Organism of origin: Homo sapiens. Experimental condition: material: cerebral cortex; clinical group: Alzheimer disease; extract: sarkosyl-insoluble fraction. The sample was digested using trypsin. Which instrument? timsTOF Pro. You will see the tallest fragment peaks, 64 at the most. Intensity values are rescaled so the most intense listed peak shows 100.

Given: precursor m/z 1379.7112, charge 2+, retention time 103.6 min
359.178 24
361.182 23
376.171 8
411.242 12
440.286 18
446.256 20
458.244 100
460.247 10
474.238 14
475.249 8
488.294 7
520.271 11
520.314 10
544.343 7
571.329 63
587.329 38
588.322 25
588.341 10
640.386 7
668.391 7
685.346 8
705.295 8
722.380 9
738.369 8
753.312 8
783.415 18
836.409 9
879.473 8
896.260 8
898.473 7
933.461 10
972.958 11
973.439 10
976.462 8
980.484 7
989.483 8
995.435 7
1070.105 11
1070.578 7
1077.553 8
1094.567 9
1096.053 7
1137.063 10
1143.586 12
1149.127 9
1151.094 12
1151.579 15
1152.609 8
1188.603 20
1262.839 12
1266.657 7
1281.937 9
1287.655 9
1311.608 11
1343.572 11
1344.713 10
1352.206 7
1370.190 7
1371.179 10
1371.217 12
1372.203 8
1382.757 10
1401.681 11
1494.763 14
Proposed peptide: no reliable match